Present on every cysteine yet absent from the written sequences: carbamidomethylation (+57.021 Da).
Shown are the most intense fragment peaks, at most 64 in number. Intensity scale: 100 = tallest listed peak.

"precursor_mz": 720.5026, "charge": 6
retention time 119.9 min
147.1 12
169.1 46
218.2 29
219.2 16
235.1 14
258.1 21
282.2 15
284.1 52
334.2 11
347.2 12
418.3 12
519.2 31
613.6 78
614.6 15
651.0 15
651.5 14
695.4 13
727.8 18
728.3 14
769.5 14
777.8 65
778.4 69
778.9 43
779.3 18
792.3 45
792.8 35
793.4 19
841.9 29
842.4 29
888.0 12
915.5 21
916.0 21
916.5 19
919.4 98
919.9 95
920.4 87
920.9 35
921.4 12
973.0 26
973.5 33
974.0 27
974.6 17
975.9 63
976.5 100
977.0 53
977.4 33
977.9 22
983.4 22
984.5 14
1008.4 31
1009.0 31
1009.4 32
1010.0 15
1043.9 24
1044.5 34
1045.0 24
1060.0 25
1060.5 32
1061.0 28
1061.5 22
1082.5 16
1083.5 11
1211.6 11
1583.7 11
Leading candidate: KAHCLSEVEHDTM(ox)PADLPAIAADFVEDQEVCKNYAEAK, probability 0.98
Mods: oxidation on M13 | Mass error: +1.3 ppm | Intensity explained: 34% | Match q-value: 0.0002 | Species: Mus musculus | Order not shown by the fragments: K1-H3, C4-M13, P14-D16, P18-A19, D27-Q28, C31-K32, N33-Y34
What each peak is: 147.1 (y1 +K) | 218.2 (y2 +A) | 347.2 (y3 +E) | 418.3 (y4 +A) | 695.4 (y6 +NY) | 983.4 (y8 +CK) | 1082.5 (y9 +V) | 1211.6 (y10 +E) | 727.8 (y12 2+ +DQ) | 1583.7 (y13 +E) | 841.9 (y14 2+ +V) | 915.5 (y15 2+ +F) | 973.0 (y16 2+ +D) | 1008.4 (y17 2+ +A) | 1043.9 (y18 2+ +A) | 169.1 (b3 2+ +KAH) | 777.8 (b13 2+) | 919.4 (b16 2+ +PAD) | 975.9 (b17 2+ +L) | 1060.5 (b19 2+ +PA) | 792.3 (b22 3+ or y13 2+) | 984.5 (y8 isotope) | 1083.5 (y9 isotope)

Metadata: Biological source: Mus musculus. Enzymatic digestion was performed using trypsin. MS2 resolution: low (0.5 m/z tolerance).